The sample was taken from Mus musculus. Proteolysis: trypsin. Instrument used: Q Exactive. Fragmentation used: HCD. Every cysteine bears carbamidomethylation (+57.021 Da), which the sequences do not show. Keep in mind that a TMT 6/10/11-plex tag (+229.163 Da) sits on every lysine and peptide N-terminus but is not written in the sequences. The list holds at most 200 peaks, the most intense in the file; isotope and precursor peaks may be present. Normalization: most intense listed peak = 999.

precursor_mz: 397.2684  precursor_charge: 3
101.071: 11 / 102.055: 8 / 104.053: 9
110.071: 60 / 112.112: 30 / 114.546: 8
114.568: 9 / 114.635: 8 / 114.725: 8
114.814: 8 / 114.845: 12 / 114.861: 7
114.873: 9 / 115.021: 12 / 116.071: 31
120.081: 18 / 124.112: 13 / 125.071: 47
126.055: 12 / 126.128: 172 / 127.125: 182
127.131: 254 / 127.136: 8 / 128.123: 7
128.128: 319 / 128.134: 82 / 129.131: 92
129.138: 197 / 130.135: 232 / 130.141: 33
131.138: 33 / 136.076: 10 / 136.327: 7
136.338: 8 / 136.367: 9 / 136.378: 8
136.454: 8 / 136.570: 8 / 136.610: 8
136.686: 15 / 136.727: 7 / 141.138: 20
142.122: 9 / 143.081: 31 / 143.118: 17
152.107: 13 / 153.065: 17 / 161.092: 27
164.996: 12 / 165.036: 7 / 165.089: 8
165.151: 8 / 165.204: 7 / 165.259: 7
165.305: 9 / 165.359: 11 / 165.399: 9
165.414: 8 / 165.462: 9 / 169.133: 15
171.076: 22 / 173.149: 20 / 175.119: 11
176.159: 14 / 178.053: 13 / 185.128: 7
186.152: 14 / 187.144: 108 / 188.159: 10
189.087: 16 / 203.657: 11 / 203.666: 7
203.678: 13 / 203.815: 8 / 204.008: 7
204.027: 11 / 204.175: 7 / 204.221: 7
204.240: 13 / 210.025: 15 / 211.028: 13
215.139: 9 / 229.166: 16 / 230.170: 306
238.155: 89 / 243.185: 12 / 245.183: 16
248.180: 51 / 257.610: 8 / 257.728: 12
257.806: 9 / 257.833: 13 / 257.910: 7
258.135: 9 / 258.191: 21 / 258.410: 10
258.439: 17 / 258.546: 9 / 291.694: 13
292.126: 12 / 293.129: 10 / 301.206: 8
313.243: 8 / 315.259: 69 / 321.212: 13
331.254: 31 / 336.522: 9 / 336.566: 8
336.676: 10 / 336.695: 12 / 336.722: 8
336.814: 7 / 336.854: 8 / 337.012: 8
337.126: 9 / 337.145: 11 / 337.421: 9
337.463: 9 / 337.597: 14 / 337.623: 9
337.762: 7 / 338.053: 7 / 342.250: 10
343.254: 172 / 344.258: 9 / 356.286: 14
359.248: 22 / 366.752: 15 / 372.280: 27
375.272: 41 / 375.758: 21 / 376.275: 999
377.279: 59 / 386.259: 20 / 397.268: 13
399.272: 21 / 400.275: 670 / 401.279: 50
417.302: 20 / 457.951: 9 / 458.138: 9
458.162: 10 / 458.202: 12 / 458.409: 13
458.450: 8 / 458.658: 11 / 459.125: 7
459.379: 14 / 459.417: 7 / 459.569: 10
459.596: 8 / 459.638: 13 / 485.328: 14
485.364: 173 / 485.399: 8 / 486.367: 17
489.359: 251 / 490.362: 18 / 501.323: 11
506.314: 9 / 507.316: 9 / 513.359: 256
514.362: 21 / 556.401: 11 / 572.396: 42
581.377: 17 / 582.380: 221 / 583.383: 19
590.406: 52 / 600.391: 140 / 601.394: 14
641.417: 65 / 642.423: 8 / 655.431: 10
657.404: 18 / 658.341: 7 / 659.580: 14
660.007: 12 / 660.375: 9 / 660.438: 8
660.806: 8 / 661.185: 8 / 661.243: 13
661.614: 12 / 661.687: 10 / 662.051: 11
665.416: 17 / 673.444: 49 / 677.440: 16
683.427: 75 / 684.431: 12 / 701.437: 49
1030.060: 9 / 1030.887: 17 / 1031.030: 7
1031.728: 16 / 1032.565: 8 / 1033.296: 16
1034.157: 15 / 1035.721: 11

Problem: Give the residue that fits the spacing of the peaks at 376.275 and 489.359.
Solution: They sit 113.084 apart, and that matches leucine or isoleucine (L/I) (residue mass 113.084).

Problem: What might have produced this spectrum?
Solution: LGISTIK
Probability correct: 0.99
Could also be: none

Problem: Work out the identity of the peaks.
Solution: 126.128 reporter, 127.125 reporter, 127.131 reporter, 127.136 reporter, 128.123 reporter, 128.128 reporter, 128.134 reporter, 129.131 reporter, 129.138 reporter, 130.135 reporter, 130.141 reporter, 131.138 reporter, 161.092 ST-CO internal, 171.076 ST-H2O internal, 187.144 TI-CO internal, 189.087 ST internal, 215.139 TI internal, 230.170 intact tag, 245.183 y2++, 315.259 a1, 343.254 b1, 344.258 b1 M+1, 359.248 y1-NH3, 372.280 a2, 376.275 y1, 377.279 y1 M+1, 397.268 precursor+++, 400.275 b2, 401.279 b2 M+1, 485.364 a3, 486.367 a3 M+1, 489.359 y2, 490.362 y2 M+1, 513.359 b3, 514.362 b3 M+1, 572.396 y3-H2O, 582.380 b4-H2O, 583.383 b4-H2O M+1, 590.406 y3, 600.391 b4, 601.394 b4 M+1, 673.444 a5, 677.440 y4, 683.427 b5-H2O, 684.431 b5-H2O M+1, 701.437 b5